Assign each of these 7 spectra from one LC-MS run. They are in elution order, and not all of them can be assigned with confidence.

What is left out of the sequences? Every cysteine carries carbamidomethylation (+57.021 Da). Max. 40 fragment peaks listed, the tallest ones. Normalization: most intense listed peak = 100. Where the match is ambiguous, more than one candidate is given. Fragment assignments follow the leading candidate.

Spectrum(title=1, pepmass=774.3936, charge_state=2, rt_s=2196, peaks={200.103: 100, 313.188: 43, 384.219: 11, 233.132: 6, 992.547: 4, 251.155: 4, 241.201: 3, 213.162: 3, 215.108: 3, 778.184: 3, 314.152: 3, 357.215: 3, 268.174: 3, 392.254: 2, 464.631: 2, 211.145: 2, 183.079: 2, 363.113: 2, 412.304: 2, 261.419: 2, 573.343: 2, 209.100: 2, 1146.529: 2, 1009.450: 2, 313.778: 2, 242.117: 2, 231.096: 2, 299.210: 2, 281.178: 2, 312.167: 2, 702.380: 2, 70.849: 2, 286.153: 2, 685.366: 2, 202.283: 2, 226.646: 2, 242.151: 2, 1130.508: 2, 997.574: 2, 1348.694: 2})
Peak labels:
573.34: y4
702.38: y5
1348.69: y11
200.10: b2
313.19: b3
384.22: b4
286.15: y2-18
685.37: y5-17
183.08: b2-17
242.15: QL internal
Assignment: AQLAPYSDELRER
Certainty: 0.90
Protein match: Apolipoprotein A-I (APOA1, A0ABI7YH13)
Measured neutral mass: 1546.773 Da

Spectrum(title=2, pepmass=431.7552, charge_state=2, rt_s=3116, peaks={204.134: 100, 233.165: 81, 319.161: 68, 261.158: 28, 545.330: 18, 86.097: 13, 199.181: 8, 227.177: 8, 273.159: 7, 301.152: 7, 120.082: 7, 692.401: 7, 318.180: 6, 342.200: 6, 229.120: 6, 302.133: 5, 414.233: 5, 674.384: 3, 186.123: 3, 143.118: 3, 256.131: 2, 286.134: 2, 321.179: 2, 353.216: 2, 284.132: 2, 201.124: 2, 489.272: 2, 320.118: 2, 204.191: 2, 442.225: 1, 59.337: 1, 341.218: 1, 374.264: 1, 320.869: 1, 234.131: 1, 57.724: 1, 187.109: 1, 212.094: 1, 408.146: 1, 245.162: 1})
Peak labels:
204.13: y2
319.16: y3
545.33: y5
692.40: y6
318.18: b3
186.12: y2-18
187.11: y2-17
301.15: y3-18
302.13: y3-17
414.23: y4-18
674.38: y6-18
143.12: a2
199.18: II-28 internal
201.12: ID-28 internal
227.18: II internal
229.12: ID internal
233.17: LF-28 internal
261.16: LF internal
342.20: IID internal
489.27: FIID internal
86.10: imm. L/I
120.08: imm. F
Assignment: GLFIIDGK
Certainty: 0.55
Measured neutral mass: 861.496 Da

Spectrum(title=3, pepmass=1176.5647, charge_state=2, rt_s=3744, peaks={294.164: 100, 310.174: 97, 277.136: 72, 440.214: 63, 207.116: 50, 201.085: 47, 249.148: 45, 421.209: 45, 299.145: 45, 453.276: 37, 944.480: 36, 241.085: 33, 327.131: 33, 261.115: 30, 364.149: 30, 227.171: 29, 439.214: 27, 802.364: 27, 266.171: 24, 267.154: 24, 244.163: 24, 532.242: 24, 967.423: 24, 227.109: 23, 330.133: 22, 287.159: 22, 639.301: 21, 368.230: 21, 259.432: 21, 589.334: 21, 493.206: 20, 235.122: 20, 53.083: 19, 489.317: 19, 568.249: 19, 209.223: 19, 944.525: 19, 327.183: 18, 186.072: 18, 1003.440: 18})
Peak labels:
310.17: y2
439.21: y3
568.25: y4
639.30: y5
802.36: y6
294.16: b2
421.21: y3-18
277.14: b2-17
266.17: a2
364.15: YAE internal
440.21: LYY internal
Assignment: RHPYFYAPELLYYAEEYK
Certainty: 0.90
Protein match: Albumin (ALB, P49064)
Measured neutral mass: 2351.115 Da

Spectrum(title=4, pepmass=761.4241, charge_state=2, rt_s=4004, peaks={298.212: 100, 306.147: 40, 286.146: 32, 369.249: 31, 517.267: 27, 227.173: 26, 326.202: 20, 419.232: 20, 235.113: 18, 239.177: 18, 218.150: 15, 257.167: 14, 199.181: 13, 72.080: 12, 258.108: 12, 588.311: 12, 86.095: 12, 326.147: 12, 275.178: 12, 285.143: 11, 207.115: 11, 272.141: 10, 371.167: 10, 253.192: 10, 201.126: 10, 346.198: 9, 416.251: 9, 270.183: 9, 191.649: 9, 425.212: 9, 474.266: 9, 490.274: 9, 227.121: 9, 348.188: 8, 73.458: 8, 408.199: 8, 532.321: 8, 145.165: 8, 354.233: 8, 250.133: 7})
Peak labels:
218.15: y2
517.27: y5
588.31: y6
298.21: b3
369.25: b4
201.13: y2-17
306.15: AYA internal
371.17: AGNQ internal
86.10: imm. L/I
Assignment: ALLAYAFALAGNQAK
Certainty: 0.90
Protein match: Pregnancy zone protein-like (PZP, A0ABI7YCX2)
Measured neutral mass: 1520.834 Da

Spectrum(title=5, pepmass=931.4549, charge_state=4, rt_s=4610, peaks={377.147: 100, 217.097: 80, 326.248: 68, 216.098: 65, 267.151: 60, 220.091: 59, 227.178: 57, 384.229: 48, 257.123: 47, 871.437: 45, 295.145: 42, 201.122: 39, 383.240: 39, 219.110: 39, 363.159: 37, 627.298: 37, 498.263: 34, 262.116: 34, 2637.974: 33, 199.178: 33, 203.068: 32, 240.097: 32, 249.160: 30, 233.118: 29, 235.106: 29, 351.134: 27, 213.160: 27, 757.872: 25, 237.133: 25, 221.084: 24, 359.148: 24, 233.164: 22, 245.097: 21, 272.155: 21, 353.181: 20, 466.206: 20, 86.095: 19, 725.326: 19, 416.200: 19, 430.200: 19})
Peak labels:
383.24: y3
498.26: y4
627.30: y5
871.44: y7
262.12: b2
377.15: b3
757.87: b13^2
245.10: b2-17
725.33: PFEDHV internal
86.10: imm. L/I
Assignment: FNDLGEEHFRGLVLVAFSQYLQQCPFEDHVK
Certainty: 0.60
Measured neutral mass: 3721.790 Da

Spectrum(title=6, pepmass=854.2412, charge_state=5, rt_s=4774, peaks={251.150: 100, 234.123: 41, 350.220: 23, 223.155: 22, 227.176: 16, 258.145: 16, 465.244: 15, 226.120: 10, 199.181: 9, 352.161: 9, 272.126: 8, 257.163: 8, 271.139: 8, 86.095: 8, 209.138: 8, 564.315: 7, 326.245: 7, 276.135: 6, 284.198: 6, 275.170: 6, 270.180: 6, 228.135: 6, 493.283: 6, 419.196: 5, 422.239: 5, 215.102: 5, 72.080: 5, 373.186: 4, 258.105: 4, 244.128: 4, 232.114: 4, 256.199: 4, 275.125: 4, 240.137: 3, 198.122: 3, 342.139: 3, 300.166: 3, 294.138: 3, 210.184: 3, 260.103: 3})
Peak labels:
275.17: y2
422.24: y3
493.28: y4
564.32: y5
251.15: b2
350.22: b3
465.24: b4
257.16: y2-18
258.15: y2-17
223.16: a2
198.12: PQ-28 internal
199.18: LL-28 internal
215.10: VD internal
226.12: PQ internal
227.18: LL internal
228.14: QV internal
271.14: GNV internal
275.13: HH internal
276.14: FQ internal
284.20: LLG internal
352.16: HVD internal
72.08: imm. V
86.10: imm. L/I
Assignment: LHVDPENFRLLGNVLVCVLAHHFGHDFNPQVQAAFQK
Certainty: 0.60
Measured neutral mass: 4266.170 Da

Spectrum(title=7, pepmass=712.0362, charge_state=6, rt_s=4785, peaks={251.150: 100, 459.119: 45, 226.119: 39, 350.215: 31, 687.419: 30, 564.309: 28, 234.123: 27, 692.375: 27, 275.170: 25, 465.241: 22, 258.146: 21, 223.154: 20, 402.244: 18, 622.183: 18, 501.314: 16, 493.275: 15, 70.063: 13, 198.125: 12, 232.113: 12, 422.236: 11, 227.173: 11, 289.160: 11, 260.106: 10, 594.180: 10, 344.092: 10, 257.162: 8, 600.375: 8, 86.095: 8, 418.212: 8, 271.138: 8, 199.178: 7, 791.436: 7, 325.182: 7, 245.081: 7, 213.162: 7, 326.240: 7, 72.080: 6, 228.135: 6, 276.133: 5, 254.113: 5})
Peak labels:
275.17: y2
422.24: y3
493.28: y4
564.31: y5
692.38: y6
791.44: y7
251.15: b2
350.22: b3
465.24: b4
258.15: y2-17
223.15: a2
198.13: PQ-28 internal
199.18: LL-28 internal
226.12: PQ internal
227.17: LL internal
260.11: VC internal
271.14: GNV internal
276.13: FQ internal
70.06: imm. P
72.08: imm. V
86.10: imm. L/I
Assignment: LHVDPENFRLLGNVLVCVLAHHFGHDFNPQVQAAFQK
Certainty: 0.90
Measured neutral mass: 4266.174 Da

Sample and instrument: The study identifies species-specific tryptic peptides of blood proteins from seven animal species (cat, cow, dog, goose, hen, human, pig) to determine the animal origin of blood used in artworks. Reference blood samples, model blood coatings and samples from lacquer artworks were digested and analysed by LC-MS/MS. Reference samples were each measured three times. Recorded for this sample: extract: tryptic peptide digest. Digestion of the proteins employed trypsin. Spectrometer: timsTOF HT.